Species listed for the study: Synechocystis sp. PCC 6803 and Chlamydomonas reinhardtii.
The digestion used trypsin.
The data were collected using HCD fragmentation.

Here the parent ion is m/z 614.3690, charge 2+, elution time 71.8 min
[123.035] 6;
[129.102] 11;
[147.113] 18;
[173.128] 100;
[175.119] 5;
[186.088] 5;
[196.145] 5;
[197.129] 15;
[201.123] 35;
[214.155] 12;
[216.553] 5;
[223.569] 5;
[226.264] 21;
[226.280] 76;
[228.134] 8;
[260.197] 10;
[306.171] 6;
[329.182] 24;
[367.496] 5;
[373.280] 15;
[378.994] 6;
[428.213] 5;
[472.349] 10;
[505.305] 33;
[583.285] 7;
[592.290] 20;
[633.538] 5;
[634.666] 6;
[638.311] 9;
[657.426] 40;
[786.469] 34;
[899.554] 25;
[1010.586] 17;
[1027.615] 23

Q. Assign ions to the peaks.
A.
| m/z | ion |
|---|---|
| 147.113 | y1 +K |
| 260.197 | y2 +L |
| 373.280 | y3 +L |
| 472.349 | y4 +V |
| 657.426 | y6 +GQ |
| 786.469 | y7 +E |
| 899.554 | y8 +L |
| 1027.615 | y9 +Q |
| 201.123 | b2 +TV |
| 329.182 | b3 +Q |
| 129.102 | y1-H2O |
| 1010.586 | y9-NH3 |
| 505.305 | y9-H2O^2+ |
| 173.128 | a2 |
| 186.088 | internal GQ |
| 228.134 | internal VQ |
| 428.213 | internal QLEG |

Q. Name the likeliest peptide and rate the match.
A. TVQLEGQVLLK
P(correct): 0.99

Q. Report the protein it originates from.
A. Eukaryotic translation initiation factor 3 subunit H (CHLRE_16g676314v5, A8JBC8, Chlamydomonas reinhardtii), residues 15 to 25.